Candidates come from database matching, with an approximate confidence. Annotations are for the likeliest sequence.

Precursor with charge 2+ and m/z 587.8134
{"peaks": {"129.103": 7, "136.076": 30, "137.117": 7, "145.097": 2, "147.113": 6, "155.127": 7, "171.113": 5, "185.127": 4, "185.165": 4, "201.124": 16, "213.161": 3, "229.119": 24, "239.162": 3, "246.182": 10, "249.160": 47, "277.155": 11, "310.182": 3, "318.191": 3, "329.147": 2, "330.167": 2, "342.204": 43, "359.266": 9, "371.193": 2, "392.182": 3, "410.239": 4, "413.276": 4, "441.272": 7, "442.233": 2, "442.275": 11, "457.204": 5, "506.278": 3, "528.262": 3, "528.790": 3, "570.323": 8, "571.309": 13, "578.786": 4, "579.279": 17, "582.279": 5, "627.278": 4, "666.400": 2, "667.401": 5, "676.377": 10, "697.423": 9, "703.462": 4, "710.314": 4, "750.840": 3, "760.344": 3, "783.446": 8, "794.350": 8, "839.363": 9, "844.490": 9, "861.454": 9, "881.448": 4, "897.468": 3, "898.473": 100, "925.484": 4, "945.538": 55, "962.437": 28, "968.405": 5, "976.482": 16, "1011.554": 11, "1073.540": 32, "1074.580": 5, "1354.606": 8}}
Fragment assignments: {"136.08": "immonium Y", "137.12": "y1-H2O", "155.13": "y1", "249.16": "a2", "277.16": "b2", "392.18": "b3", "442.28": "y4", "457.20": "internal DNQV", "506.28": "y9^2", "783.45": "y7", "881.45": "y8-NH3", "898.47": "y8", "1011.55": "y9"}
Proposed sequence: YIDNQVVSTK[Label:13C(6)15N(2)] [almost certain]
Formula: C45[13C]6H83N11[15N]2O18
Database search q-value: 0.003
Protein's organism: Homo sapiens
Observed mass: 1173.612 Da
Residues the ladder does not order: N4-V6, V7-T9

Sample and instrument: Organism of origin: Homo sapiens. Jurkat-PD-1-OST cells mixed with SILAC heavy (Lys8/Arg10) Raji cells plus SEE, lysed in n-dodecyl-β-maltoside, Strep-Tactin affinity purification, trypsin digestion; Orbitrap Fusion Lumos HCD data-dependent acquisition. The sample: strain: Jurkat T cells with heavy-labelled Raji B cells; material: PD-1-OST affinity-purified complexes from cell lysate; extract: Strep-Tactin affinity purification. For digestion, trypsin was used. Acquired on Orbitrap Fusion Lumos. Processing: isotope clusters collapsed and converted to charge 1; other peaks left as measured.